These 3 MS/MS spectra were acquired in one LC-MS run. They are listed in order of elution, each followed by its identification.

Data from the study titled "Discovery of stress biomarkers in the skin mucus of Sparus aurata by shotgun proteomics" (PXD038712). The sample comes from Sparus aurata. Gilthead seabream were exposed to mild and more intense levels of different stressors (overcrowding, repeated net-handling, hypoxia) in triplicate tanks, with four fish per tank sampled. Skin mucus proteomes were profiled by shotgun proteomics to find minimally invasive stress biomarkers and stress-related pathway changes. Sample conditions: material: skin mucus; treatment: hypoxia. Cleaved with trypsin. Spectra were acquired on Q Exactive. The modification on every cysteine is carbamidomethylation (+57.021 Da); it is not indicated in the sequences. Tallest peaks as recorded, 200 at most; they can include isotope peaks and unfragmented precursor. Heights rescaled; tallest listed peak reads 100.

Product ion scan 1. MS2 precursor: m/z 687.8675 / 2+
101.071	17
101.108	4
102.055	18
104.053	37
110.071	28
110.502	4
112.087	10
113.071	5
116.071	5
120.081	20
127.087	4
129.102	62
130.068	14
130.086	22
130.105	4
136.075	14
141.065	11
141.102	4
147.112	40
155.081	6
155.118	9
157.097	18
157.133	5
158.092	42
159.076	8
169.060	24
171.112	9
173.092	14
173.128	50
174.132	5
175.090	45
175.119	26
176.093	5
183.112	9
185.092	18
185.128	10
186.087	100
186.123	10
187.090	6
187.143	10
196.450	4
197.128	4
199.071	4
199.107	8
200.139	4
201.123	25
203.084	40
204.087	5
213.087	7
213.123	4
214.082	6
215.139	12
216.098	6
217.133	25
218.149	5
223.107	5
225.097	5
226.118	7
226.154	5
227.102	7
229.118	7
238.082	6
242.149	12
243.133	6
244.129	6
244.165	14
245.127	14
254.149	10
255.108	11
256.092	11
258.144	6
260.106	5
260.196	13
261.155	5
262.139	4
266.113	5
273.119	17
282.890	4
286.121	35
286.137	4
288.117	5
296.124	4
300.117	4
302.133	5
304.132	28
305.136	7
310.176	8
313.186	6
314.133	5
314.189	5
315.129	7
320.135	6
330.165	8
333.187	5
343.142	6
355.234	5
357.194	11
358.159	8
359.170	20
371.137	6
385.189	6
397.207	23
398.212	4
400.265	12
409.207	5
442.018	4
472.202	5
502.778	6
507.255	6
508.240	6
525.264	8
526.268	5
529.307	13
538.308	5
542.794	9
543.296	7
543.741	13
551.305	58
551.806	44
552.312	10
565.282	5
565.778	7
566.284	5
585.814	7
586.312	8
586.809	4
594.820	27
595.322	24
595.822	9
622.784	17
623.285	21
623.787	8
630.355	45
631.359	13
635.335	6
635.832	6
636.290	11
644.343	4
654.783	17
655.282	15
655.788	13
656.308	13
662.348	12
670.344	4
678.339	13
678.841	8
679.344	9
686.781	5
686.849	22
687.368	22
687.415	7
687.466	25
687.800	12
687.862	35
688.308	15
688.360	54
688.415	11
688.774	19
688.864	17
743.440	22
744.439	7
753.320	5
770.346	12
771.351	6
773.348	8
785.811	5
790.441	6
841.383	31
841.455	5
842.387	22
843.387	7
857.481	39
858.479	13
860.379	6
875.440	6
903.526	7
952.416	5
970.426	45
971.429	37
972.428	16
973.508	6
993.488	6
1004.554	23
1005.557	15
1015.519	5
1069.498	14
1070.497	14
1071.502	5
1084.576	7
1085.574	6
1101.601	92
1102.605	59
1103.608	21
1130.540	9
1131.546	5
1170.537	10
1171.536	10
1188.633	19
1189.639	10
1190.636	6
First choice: NASPFNLTERPK via the M+1 peak
Assignment confidence: 90%
Formula: C60H96N18O19 | Observed mass: 1373.720 Da (M+1 peak)
Fragment matches:
y1	147.112
y2	244.165
y3	400.265
y4	529.307
y5	630.355
y6	743.440
y7	857.481
y8	1004.554
y8(2+)	502.778
y9	1101.601
y9(2+)	551.305
y10	1188.633
y10(2+)	594.820
b2	186.087
b3	273.119
b10(2+)	565.778
y1-H2O	129.102
y1-NH3	130.086
y2-H2O	226.154
y9-NH3	1084.576
y9-NH3(2+)	542.794
y10-H2O(2+)	585.814
y10-NH3(2+)	586.312
b2-NH3	169.060
b3-H2O	255.108
b3-NH3	256.092
a2	158.092
a3	245.127
internal-PFN	359.170
immonium K	101.108
immonium E	102.055
immonium R-NH3	112.087
immonium F	120.081
y1-H2O+i	130.105
b2+i	187.090
y9-NH3(2+)+i	543.296
y9(2+)+i	551.806
y9(2+)+2i	552.312
b10(2+)+i	566.284
y10-NH3(2+)+i	586.809
y10(2+)+i	595.322
y10(2+)+2i	595.822
y5+i	631.359
y6+i	744.439
y7+i	858.479
y8+i	1005.557
y9-NH3+i	1085.574
y9+i	1102.605
y9+2i	1103.608
y10+i	1189.639
y10+2i	1190.636

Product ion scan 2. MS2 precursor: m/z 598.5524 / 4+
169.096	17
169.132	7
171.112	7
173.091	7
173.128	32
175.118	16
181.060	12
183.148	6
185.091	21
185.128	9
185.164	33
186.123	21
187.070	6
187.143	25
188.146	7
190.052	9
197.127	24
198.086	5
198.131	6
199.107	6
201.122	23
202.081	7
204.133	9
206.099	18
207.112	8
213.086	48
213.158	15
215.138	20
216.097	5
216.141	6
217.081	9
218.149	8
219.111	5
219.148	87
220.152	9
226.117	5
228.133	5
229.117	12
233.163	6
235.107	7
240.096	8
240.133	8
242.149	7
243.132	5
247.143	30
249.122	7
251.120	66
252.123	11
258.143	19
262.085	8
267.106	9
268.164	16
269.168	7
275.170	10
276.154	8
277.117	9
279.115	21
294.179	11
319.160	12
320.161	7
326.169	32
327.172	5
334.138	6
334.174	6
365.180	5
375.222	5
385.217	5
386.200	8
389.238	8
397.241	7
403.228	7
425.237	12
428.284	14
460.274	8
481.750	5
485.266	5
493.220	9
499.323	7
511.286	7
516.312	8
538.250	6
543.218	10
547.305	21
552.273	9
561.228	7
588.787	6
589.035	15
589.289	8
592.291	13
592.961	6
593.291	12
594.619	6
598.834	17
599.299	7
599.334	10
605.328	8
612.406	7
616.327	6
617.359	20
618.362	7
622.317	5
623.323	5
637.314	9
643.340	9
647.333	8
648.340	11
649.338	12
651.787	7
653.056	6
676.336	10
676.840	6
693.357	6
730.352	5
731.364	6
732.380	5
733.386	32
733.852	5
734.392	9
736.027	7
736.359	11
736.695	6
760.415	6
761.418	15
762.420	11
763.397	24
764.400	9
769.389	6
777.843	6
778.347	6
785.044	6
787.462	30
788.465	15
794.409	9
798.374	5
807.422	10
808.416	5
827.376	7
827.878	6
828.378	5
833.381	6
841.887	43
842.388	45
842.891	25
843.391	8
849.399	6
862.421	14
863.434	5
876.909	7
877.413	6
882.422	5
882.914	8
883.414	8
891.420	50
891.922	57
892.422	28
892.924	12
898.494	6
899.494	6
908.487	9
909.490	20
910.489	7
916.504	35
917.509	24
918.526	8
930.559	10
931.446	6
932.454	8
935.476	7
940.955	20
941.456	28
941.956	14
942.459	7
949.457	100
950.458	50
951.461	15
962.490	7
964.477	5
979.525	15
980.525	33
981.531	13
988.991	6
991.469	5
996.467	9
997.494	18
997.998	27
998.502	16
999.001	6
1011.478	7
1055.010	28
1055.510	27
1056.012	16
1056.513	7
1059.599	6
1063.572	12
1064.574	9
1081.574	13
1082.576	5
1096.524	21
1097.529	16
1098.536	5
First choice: GKPDLVVSEDEEWRRVDFSK
Assignment confidence: 90%
Formula: C105H163N29O35 | Observed mass: 2390.180 Da
Fragment matches:
y10(2+)	676.336
y11(2+)	733.852
y12(2+)	798.374
y13(2+)	841.887
y14(2+)	891.420
y14(3+)	594.619
y15(2+)	940.955
y16(2+)	997.494
y17(2+)	1055.010
y18(3+)	736.027
y18(4+)	552.273
b2	186.123
b5	511.286
y13-NH3(2+)	833.381
y14-H2O(2+)	882.422
y14-NH3(2+)	882.914
y16-NH3(2+)	988.991
b2-NH3	169.096
b5-H2O(2+)	247.143
y10(2+)+i	676.840
y18(3+)+i	736.359
y18(3+)+2i	736.695
y13(2+)+i	842.388
y13(2+)+2i	842.891
y13(2+)+3i	843.391
y14-NH3(2+)+i	883.414
y14(2+)+i	891.922
y14(2+)+2i	892.422
y14(2+)+3i	892.924
y15(2+)+i	941.456
y15(2+)+2i	941.956
y15(2+)+3i	942.459
y16(2+)+i	997.998
y16(2+)+2i	998.502
y16(2+)+3i	999.001
y17(2+)+i	1055.510
y17(2+)+2i	1056.012
y17(2+)+3i	1056.513

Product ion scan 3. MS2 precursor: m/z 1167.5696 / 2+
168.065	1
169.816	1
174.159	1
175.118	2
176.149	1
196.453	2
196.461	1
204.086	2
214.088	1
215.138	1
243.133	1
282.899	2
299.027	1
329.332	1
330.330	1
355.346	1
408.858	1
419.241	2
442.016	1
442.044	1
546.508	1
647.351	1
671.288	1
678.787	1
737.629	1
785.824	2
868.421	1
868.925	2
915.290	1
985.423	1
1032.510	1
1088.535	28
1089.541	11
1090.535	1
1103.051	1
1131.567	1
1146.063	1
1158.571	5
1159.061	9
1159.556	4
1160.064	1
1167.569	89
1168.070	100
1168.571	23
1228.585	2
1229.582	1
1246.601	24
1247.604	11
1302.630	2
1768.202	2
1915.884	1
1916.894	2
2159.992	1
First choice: EIINENYRVDPNTEVEIMR
Assignment confidence: 99%
Formula: C99H160N28O35S | Observed mass: 2333.125 Da
Fragment matches:
y1	175.118
y3	419.241
y5	647.351
y9	1088.535
y11	1302.630
y14(2+)	868.421
y18(2+)	1103.051
b2	243.133
b8	1032.510
b9	1131.567
b10	1246.601
b16	1915.884
b10-H2O	1228.585
a2	215.138
prec-H2O(2+)	1158.571
prec-NH3(2+)	1159.061
prec(2+)	1167.569
y14(2+)+i	868.925
y9+i	1089.541
y9+2i	1090.535
prec-NH3(2+)+i	1159.556
prec-NH3(2+)+2i	1160.064
prec(2+)+i	1168.070
prec(2+)+2i	1168.571
b10-H2O+i	1229.582
b10+i	1247.604
b16+i	1916.894